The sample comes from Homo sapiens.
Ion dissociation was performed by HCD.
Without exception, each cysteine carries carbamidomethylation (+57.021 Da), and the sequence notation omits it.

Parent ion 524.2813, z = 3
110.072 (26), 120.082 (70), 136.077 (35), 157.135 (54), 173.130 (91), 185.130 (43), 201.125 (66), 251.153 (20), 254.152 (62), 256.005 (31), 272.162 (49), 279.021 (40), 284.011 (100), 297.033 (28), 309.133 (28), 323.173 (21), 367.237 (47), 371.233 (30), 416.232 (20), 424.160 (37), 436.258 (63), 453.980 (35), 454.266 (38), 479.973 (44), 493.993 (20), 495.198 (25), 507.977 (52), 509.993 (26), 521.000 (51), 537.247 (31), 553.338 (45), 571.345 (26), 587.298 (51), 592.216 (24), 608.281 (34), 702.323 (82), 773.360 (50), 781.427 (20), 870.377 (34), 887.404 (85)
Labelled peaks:
- y3 +HLF, 416.23
- y5 +NG, 587.30
- y6 +D, 702.32
- y7 +A, 773.36
- y8 +N, 887.40
- b2 +LA, 185.13
- b3 +S, 272.16
- b6 +LVS, 571.35
- y8-NH3, 870.38
- b3-H2O, 254.15
- b4-H2O, 367.24
- b6-H2O, 553.34
- a2, 157.14
- int. SL-CO, 173.13
- int. SL, 201.13
- int. HL, 251.15
- int. NGH, 309.13
- int. ASLV, 371.23
- int. DNGH, 424.16
- immonium H, 110.07
- immonium F, 120.08
Proposed peptide: LASLVSINADNGHLF [99%]
Mods: none
Elemental formula: C70H111N19O22
Matched intensity: 59%
Measured neutral mass: 1569.822 Da
Order taken from the database: L1-A2, L4-S6, N11-G12, H13-F15